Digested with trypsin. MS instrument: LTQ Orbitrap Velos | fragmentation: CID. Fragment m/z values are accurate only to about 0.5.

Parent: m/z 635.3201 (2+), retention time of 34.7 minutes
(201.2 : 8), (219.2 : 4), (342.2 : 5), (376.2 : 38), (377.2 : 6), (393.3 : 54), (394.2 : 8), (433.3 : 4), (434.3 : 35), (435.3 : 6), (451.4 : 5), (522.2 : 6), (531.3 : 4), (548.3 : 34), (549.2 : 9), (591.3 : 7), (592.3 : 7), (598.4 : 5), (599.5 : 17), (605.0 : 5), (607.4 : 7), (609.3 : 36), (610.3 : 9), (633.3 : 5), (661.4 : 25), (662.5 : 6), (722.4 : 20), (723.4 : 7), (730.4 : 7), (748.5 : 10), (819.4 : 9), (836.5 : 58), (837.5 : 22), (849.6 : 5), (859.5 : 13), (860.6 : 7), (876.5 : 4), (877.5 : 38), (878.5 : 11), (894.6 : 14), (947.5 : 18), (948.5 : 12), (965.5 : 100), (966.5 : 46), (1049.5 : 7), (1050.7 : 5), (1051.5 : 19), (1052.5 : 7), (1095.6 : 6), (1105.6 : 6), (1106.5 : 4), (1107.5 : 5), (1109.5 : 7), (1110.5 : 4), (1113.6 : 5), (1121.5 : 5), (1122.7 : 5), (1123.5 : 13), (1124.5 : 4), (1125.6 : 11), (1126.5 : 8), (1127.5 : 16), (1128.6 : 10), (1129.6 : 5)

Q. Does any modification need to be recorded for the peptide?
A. Yes, as follows: an iTRAQ 8-plex tag on the N-terminus and dioxidation on W6.

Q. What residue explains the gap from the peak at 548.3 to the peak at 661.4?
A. The match is leucine or isoleucine (L/I): gap 113.1, residue mass 113.1.

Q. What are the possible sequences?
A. (itraq8)-ENISEW(diox)R
Confidence: 0.90
Next best: n/a

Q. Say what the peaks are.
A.
836.5 y6
393.3 y2
877.5 b5
376.2 y2-NH3
609.3 y4
434.3 b1
548.3 b2
661.4 b3
837.5 y6 iso1
722.4 y5
859.5 b5-H2O
878.5 b5 iso1
748.5 b4
819.4 y6-NH3
610.3 y4 iso1
549.2 b2 iso1
394.2 y2 iso1
591.3 y4-H2O
730.4 b4-H2O
723.4 y5 iso1
435.3 b1 iso1
377.2 y2-NH3 iso1
522.2 y3
662.5 b3 iso1
1095.6 b6
531.3 b2-NH3

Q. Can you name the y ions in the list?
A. y2, y3, y4, y5 and y6.

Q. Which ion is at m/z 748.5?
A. m/z 748.5 is due to b4, that is, the first 4 residues (ENIS), charge 1+.

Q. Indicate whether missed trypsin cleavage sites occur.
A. Count: 0.

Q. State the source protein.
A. Ribose-phosphate pyrophosphokinase 1 (Prps1, P60892, Rattus norvegicus), residues 157 to 163; it is shared, with other genes numbering 1.